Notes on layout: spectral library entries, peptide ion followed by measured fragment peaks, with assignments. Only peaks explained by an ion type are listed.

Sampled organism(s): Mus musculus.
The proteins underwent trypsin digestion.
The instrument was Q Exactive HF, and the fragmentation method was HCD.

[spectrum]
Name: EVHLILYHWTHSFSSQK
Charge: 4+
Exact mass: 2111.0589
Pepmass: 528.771
Peak m/z	norm. int.	label
101.071	8	Q immonium
102.055	7	a1
110.072	100	H immonium
120.081	24	F immonium
129.102	37	y1-H2O
130.086	16	y1-NH3
136.076	30	Y immonium
147.113	16	y1
159.092	10	W immonium
199.180	11	int(LI-CO)
201.123	26	a2
207.113	12	int(SF-CO)
223.156	9	int(HL-CO)
227.175	7	int(LI)
235.109	3	int(SF)
239.114	3	int(TH)
240.135	5	b4++
251.150	13	int(HL)
257.162	3	y2-H2O
258.145	6	y2-NH3
275.171	3	y2
296.151	4	int(HW-CO)
301.129	6	int(YH)
324.146	5	int(HW)
348.166	17	b3-H2O
362.204	4	y3
364.234	3	int(HLI)
366.176	13	b3
410.701	3	y7++
414.213	3	int(LYH)
425.192	3	int(HWT)
449.236	16	y4
461.252	12	b4-H2O
477.319	3	int(HLIL)
479.264	6	b4
574.334	10	b5-H2O
592.346	5	b5
596.305	6	y5
622.796	4	y10++
683.336	7	y6
687.415	5	b6-H2O
705.427	3	b6
820.394	3	y7
921.452	3	y8
1107.528	3	y9
Probability: 99%